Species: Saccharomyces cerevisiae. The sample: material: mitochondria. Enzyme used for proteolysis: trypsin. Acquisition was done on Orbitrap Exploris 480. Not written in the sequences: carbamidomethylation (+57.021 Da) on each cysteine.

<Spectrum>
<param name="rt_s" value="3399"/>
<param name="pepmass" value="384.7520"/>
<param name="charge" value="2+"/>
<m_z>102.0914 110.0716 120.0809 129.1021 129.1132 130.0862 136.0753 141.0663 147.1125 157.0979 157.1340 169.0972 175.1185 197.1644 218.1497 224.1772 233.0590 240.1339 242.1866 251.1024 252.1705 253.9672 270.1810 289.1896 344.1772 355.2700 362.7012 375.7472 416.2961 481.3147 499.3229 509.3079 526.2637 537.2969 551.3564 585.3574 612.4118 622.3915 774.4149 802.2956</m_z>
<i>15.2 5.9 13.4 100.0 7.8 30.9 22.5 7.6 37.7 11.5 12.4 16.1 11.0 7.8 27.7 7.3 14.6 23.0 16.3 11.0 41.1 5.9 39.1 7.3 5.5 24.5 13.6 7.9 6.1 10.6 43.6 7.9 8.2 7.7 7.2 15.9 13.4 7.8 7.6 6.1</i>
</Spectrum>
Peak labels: a1 = 129.1021, y1-NH3 = 130.0862, y1 = 147.1125, b1 = 157.0979, PA internal = 169.0972, y2 = 218.1497, PAA internal = 240.1339, a2 = 242.1866, b2-H2O = 252.1705, b2 = 270.1810, y3 = 289.1896, a3 = 355.2700, parent-H2O²⁺ = 375.7472, y5 = 499.3229, b5 = 551.3564, y6 = 612.4118, b6 = 622.3915
Suggested sequence: (+27.99)-KLLPAAK [fairly confident, 85%]; or none of these [doubtful, 15%]
Theoretical neutral mass: 767.4905 Da
Bond coverage: 5 of 6
Order not fixed by the main ion series: L3-P4